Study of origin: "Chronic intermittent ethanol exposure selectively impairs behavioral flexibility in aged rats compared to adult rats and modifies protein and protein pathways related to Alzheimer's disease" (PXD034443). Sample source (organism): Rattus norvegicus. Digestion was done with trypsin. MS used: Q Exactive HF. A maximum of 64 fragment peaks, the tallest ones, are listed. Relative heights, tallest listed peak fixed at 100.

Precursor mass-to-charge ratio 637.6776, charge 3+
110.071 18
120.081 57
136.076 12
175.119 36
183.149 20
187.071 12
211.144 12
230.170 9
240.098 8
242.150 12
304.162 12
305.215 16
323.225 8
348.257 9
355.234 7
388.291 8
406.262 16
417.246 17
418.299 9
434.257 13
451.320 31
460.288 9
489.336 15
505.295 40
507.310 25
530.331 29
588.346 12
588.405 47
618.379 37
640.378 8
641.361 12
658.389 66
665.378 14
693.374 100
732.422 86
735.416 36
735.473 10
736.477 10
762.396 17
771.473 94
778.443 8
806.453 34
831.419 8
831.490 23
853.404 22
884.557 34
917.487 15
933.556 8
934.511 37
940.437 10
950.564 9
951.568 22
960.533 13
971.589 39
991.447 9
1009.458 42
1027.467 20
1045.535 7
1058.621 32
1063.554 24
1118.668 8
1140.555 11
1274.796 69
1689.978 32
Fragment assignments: 175.119 y1 +R; 304.162 y2 +E; 417.246 y3 +L; 530.331 y4 +L; 658.389 y5 +Q; 771.473 y6 +I; 884.557 y7 +L; 971.589 y8 +S; 1058.621 y9 +S; 406.262 b1 +(+304.21)-T; 507.310 b2 +T; 693.374 b4 +GE; 853.404 b5 +C(+57.02); 940.437 b6 +S; 1027.467 b7 +S; 1140.555 b8 +L; 640.378 y5-H2O; 641.361 y5-NH3; 1009.458 b7-H2O; 665.378 a4; 187.071 GE internal; 242.150 IQ internal; 355.234 LIQ internal; 305.215 tag ion
Interpretation: (+304.21)-TTGEC(+57.02)SSLIQLLER
Assignment confidence: 99%
Theoretical neutral mass: 1910.0104 Da | Precursor mass error: +0.3 ppm | Intensity explained: 44% | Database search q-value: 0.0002 | Neutral mass: 1910.011 Da